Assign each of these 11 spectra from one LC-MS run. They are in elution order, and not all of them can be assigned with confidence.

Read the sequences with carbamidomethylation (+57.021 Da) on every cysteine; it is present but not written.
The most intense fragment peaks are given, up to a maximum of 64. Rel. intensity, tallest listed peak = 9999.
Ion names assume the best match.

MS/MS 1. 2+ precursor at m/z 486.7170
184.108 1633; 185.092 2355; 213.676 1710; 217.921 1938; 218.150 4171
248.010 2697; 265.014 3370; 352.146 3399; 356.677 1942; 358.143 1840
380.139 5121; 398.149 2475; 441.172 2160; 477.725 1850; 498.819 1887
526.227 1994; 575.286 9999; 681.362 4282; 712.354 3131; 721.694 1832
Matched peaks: 218.150 = y2, 575.286 = y5, 356.677 = y6++, 398.149 = b3, 380.139 = b3-H2O, 358.143 = int(PME)
Best candidate: EMHPMEAK - 90%
Modified residues: none
Molecular formula: C40H65N11O13S2
Explained intensity: 43%
Stretches of unproven order: E1-M2, P4-E6, A7-K8

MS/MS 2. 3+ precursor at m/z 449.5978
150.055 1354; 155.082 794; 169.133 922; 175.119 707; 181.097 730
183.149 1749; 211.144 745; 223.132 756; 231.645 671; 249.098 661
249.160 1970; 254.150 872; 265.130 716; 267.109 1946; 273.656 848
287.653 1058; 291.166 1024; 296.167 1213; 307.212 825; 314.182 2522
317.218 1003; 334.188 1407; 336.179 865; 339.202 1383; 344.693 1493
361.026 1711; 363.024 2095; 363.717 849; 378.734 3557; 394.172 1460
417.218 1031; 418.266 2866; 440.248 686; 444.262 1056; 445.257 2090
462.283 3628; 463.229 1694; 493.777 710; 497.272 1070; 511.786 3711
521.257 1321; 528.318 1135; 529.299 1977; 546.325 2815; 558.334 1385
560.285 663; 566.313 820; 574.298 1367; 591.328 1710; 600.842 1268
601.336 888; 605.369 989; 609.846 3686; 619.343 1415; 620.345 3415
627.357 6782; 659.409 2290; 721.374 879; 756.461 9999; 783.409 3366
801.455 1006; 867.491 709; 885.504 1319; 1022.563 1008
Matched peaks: 317.218 = y3, 418.266 = y4, 546.325 = y5, 659.409 = y6, 756.461 = y7, 378.734 = y7++, 885.504 = y8, 1022.563 = y9, 511.786 = y9++, 609.846 = y11++, 462.283 = b4, 231.645 = b4++, 591.328 = b5, 296.167 = b5++, 344.693 = b6++, 801.455 = b7, 600.842 = b11++, 528.318 = y5-H2O, 529.299 = y5-NH3, 867.491 = y8-H2O, 601.336 = y11-NH3++, 307.212 = b3-H2O, 445.257 = b4-NH3, 223.132 = b4-NH3++, 574.298 = b5-NH3, 287.653 = b5-NH3++, 336.179 = b6-NH3++, 183.149 = int(PL-CO), 211.144 = int(PL), 249.098 = int(HE-H2O), 267.109 = int(HE), 334.188 = int(PVH), 339.202 = int(PLQ), 440.248 = int(PLQT), 463.229 = int(PVHE), 497.272 = int(PLQTG), 560.285 = int(PVHEP)
Best candidate: KPVHEPLQTGIK - 99%
Modified residues: none
Molecular formula: C61H103N17O17
Explained intensity: 62%
Stretches of unproven order: P2-V3, G10-I11

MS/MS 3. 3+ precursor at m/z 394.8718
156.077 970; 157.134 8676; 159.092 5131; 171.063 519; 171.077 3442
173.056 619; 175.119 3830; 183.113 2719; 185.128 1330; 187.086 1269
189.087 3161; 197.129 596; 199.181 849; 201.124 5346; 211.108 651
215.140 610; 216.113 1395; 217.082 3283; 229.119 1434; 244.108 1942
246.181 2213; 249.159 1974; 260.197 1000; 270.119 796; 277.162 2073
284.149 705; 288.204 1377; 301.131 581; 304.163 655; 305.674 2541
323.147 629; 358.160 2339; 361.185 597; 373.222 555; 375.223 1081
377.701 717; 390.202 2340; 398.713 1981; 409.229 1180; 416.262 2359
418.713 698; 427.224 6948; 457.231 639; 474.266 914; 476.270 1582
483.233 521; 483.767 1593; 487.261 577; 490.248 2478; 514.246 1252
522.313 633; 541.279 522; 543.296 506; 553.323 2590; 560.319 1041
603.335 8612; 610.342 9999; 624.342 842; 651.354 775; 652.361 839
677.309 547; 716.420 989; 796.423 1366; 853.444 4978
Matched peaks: 175.119 = y1, 288.204 = y2, 416.262 = y3, 553.323 = y4, 277.162 = y4++, 610.342 = y5, 305.674 = y5++, 796.423 = y6, 398.713 = y6++, 853.444 = y7, 427.224 = y7++, 483.767 = y8++, 541.279 = y9++, 217.082 = b2, 390.202 = y6-NH3++, 418.713 = y7-NH3++, 189.087 = a2, 201.124 = int(DI-CO), 216.113 = int(GW-CO), 229.119 = int(DI), 244.108 = int(GW), 301.131 = int(GWG), 323.147 = int(GHQ), 159.092 = immonium W
Best candidate: TDIGWGHQIR - 99%
Modified residues: none
Molecular formula: C52H79N17O15
Explained intensity: 54%
Stretches of unproven order: none

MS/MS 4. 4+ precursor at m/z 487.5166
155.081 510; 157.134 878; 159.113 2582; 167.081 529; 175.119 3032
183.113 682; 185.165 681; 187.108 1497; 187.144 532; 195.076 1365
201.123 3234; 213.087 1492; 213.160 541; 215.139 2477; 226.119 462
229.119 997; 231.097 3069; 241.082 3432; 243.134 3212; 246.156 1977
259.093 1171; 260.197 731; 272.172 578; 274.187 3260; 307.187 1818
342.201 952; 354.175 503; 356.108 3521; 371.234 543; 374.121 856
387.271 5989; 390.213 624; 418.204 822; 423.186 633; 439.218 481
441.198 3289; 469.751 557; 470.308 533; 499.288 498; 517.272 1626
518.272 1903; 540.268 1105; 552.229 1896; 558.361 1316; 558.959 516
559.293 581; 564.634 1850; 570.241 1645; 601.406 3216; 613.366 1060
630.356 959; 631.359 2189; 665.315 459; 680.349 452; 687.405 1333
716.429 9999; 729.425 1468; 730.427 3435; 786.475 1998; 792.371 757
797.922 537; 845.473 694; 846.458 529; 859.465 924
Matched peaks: 260.197 = y2, 613.366 = y5, 307.187 = y5++, 797.922 = y14++, 564.634 = y15+++, 499.288 = y4-NH3, 342.201 = b7-H2O++
Best candidate: AALPGYKPHVEGNPQQIK - 60%

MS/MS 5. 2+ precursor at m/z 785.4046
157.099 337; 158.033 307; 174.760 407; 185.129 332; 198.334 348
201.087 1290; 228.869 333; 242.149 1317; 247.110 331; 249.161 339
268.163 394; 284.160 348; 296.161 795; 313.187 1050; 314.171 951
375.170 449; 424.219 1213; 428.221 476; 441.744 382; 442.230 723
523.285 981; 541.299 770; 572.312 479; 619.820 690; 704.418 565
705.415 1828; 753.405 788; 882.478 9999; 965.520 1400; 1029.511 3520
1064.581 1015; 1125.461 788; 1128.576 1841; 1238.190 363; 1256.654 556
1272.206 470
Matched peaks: 572.312 = y5, 882.478 = y9, 441.744 = y9++, 1029.511 = y10, 1128.576 = y11, 1256.654 = y12, 201.087 = b2, 314.171 = b3, 442.230 = b4, 541.299 = b5, 965.520 = y10-CH4SO, 1064.581 = y11-CH4SO, 619.820 = y12-H2O++, 296.161 = b3-H2O, 424.219 = b4-H2O, 523.285 = b5-H2O, 753.405 = prec-CH4SO++, 157.099 = int(GV), 185.129 = int(AL), 242.149 = int(LQ), 247.110 = int(VM(ox)), 284.160 = int(SPV), 313.187 = int(ALQ), 375.170 = int(QVM(ox))
Best candidate: EALQVM(ox)PGGVNSPVR - 90%
Modified residues: oxidation on M6
Molecular formula: C66H112N20O22S
Explained intensity: 83%
Stretches of unproven order: E1-A2, P7-V10, N11-R15

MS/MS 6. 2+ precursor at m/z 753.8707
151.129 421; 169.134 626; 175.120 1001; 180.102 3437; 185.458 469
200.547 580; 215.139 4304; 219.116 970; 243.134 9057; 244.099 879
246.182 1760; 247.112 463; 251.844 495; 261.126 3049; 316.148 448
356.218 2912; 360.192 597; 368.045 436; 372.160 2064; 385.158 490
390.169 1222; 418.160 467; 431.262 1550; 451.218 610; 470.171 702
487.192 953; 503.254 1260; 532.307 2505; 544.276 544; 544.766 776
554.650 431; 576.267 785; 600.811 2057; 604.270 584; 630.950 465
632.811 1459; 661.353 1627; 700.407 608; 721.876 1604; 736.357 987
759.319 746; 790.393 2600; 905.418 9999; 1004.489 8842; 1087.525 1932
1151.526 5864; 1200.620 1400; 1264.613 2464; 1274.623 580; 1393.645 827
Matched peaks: 246.182 = y2, 431.262 = y4, 532.307 = y5, 661.353 = y6, 790.393 = y7, 905.418 = y8, 1004.489 = y9, 1151.526 = y10, 576.267 = y10++, 1264.613 = y11, 632.811 = y11++, 1393.645 = y12, 243.134 = b2, 356.218 = b3, 503.254 = b4, 1087.525 = y10-CH4SO, 600.811 = y11-CH4SO++, 215.139 = a2, 721.876 = prec-CH4SO++, 219.116 = int(M(ox)V-CO), 247.112 = int(M(ox)V), 261.126 = int(IM(ox)), 360.192 = int(IM(ox)V), 372.160 = int(EIM(ox)-H2O), 390.169 = int(EIM(ox))
Best candidate: IEIM(ox)VDEETGQVK - 99%
Modified residues: oxidation on M4
Molecular formula: C63H107N15O25S
Explained intensity: 79%
Stretches of unproven order: G10-Q11, V12-K13

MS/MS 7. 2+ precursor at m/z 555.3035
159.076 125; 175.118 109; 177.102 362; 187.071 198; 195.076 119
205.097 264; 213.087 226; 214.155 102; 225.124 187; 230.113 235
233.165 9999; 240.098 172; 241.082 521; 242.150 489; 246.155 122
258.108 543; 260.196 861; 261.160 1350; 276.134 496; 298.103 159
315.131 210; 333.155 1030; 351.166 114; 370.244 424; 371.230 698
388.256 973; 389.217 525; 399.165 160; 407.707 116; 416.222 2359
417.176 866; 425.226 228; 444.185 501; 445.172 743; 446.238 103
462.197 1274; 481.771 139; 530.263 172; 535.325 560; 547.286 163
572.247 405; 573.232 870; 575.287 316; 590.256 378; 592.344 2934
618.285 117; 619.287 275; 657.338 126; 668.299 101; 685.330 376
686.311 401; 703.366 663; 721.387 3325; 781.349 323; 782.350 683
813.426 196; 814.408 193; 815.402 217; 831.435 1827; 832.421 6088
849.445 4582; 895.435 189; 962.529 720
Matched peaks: 260.196 = y2, 388.256 = y3, 535.325 = y4, 592.344 = y5, 721.387 = y6, 849.445 = y7, 425.226 = y7++, 962.529 = y8, 481.771 = y8++, 261.160 = b2, 389.217 = b3, 575.287 = b5, 370.244 = y3-H2O, 371.230 = y3-NH3, 831.435 = y7-H2O, 832.421 = y7-NH3, 416.222 = y7-H2O++, 233.165 = a2, 547.286 = a5, 159.076 = int(EG-CO), 177.102 = int(GF-CO), 187.071 = int(EG), 205.097 = int(GF), 214.155 = int(IQ-CO), 230.113 = int(QE-CO), 240.098 = int(QE-H2O), 242.150 = int(IQ), 258.108 = int(QE), 276.134 = int(FQ), 315.131 = int(QEG), 333.155 = int(GFQ), 446.238 = int(GFQI), 462.197 = int(QEGF)
Best candidate: FIQEGFQIK - 99%
Modified residues: none
Molecular formula: C53H80N12O14
Explained intensity: 82%
Stretches of unproven order: I8-K9

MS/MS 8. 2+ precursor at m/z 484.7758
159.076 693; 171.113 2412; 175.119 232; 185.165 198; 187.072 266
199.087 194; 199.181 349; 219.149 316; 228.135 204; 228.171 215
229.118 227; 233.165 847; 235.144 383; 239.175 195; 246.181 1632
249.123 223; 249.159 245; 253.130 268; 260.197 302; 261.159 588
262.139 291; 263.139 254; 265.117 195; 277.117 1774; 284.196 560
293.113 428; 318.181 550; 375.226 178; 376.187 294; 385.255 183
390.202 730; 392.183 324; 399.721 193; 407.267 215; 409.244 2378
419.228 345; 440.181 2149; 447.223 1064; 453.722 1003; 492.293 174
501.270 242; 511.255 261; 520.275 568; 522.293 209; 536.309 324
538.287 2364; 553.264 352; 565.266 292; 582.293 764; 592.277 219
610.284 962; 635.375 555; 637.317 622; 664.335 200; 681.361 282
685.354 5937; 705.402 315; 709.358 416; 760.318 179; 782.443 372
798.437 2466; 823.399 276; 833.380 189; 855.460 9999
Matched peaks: 246.181 = y2, 409.244 = y3, 538.287 = y4, 685.354 = y5, 798.437 = y6, 399.721 = y6++, 855.460 = y7, 171.113 = b2, 284.196 = b3, 228.171 = y2-H2O, 520.275 = y4-H2O, 419.228 = y7-H2O++, 233.165 = int(LF-CO), 235.144 = int(YV-CO), 249.123 = int(FE-CO), 261.159 = int(LF), 263.139 = int(YV), 265.117 = int(EY-CO), 277.117 = int(FE), 293.113 = int(EY), 318.181 = int(GLF), 390.202 = int(LFE), 392.183 = int(EYV), 440.181 = int(FEY), 447.223 = int(GLFE), 553.264 = int(LFEY)
Best candidate: LGLFEYVK - 99%
Modified residues: none
Molecular formula: C48H73N9O12
Explained intensity: 75%
Stretches of unproven order: V7-K8

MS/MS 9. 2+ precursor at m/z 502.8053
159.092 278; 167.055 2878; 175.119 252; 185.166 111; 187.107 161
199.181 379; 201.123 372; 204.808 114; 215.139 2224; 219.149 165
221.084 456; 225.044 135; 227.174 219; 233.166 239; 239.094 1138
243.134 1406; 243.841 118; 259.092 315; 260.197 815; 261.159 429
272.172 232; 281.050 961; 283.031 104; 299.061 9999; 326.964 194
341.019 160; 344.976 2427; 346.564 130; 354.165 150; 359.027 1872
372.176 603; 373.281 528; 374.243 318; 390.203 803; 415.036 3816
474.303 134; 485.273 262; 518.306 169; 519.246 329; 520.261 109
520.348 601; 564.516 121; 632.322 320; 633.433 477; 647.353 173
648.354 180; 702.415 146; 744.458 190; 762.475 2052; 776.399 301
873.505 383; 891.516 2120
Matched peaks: 260.197 = y2, 373.281 = y3, 520.348 = y4, 633.433 = y5, 762.475 = y6, 891.516 = y7, 243.134 = b2, 372.176 = b3, 632.322 = b5, 744.458 = y6-H2O, 873.505 = y7-H2O, 354.165 = b3-H2O, 215.139 = a2, 374.243 = int(LFL), 390.203 = int(ELF), 519.246 = int(EELF)
Best candidate: IEELFLLK - 99%
Modified residues: none
Molecular formula: C49H81N9O13
Explained intensity: 31%
Stretches of unproven order: L7-K8

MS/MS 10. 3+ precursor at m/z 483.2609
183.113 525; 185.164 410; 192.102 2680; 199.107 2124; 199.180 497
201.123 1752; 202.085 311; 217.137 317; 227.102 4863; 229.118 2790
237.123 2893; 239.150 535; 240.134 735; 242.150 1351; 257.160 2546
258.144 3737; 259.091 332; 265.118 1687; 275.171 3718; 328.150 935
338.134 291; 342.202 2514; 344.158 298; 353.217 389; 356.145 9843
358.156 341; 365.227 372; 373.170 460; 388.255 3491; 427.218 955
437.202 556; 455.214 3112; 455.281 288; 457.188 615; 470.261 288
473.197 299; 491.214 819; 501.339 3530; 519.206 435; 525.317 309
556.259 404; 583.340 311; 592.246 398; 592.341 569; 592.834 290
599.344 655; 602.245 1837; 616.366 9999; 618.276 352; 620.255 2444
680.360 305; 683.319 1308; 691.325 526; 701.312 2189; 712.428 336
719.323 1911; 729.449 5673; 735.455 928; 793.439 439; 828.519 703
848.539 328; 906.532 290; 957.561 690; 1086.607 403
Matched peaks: 275.171 = y2, 388.255 = y3, 501.339 = y4, 616.366 = y5, 729.449 = y6, 365.227 = y6++, 828.519 = y7, 957.561 = y8, 1086.607 = y9, 265.118 = b2, 491.214 = b4, 620.255 = b5, 719.323 = b6, 257.160 = y2-H2O, 258.144 = y2-NH3, 599.344 = y5-NH3, 712.428 = y6-NH3, 344.158 = b3-H2O, 473.197 = b4-H2O, 602.245 = b5-H2O, 701.312 = b6-H2O, 237.123 = a2, 691.325 = a6, 199.107 = int(TP), 201.123 = int(EV-CO), 227.102 = int(PE), 229.118 = int(EV), 242.150 = int(IQ), 259.091 = int(EE), 328.150 = int(TPE), 338.134 = int(PEE-H2O), 342.202 = int(EVL), 356.145 = int(PEE), 455.214 = int(PEEV), 470.261 = int(DLIQ), 683.319 = int(PEEVLD)
Best candidate: YTPEEVLDLIQK - 99%
Modified residues: none
Molecular formula: C66H106N14O22
Explained intensity: 85%
Stretches of unproven order: Y1-T2, Q11-K12

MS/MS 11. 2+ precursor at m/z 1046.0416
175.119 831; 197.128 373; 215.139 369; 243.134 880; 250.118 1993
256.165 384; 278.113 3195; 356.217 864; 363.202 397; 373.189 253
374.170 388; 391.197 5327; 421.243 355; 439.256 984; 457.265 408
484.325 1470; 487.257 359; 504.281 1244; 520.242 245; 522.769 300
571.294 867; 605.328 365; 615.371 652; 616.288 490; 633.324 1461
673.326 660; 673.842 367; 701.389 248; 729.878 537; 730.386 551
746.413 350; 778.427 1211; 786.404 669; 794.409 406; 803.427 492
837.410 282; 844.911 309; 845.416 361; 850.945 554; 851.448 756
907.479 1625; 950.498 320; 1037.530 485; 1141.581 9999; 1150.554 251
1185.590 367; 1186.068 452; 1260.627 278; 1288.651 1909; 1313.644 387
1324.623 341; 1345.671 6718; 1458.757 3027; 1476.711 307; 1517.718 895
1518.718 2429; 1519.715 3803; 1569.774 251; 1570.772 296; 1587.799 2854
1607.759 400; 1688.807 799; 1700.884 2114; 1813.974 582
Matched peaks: 175.119 = y1, 484.325 = y4, 778.427 = y6, 907.479 = y7, 522.769 = y8++, 1141.581 = y9, 571.294 = y9++, 1288.651 = y10, 1345.671 = y11, 1458.757 = y12, 729.878 = y12++, 1587.799 = y13, 794.409 = y13++, 1700.884 = y14, 850.945 = y14++, 1813.974 = y15, 278.113 = b2, 391.197 = b3, 504.281 = b4, 633.324 = b5, 746.413 = b6, 803.427 = b7, 950.498 = b8, 1313.644 = b11, 1476.711 = b12, 1607.759 = b13, 1569.774 = y13-H2O, 1570.772 = y13-NH3, 373.189 = b3-H2O, 374.170 = b3-NH3, 487.257 = b4-NH3, 786.404 = b7-NH3, 250.118 = a2, 363.202 = a3, 605.328 = a5, 1037.530 = prec-NH3++, 197.128 = int(PV), 215.139 = int(LE-CO), 243.134 = int(LE), 356.217 = int(LLE), 730.386 = y12++ M+1, 851.448 = y14++ M+1
Best candidate: NYLLELGFPHEYMPVLR - 99%
Modified residues: none
Molecular formula: C99H147N23O25S
Explained intensity: 79%
Stretches of unproven order: N1-Y2, P14-L16

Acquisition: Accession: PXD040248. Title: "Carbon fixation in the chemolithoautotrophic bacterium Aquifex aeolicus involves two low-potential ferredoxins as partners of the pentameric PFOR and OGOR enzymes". The sample analysed here came from Aquifex aeolicus. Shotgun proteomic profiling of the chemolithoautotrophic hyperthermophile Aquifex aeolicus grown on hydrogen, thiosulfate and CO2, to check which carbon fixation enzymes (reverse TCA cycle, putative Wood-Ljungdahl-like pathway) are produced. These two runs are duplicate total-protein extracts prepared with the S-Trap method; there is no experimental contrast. Recorded for this sample: strain: VF5; material: cells; medium: SME mineral medium with thiosulfate under H2/CO2; time: late exponential phase; extract: total protein extract (5% SDS), S-Trap digestion. The proteins underwent trypsin digestion. Fragment spectra were generated by HCD and measured on Q Exactive.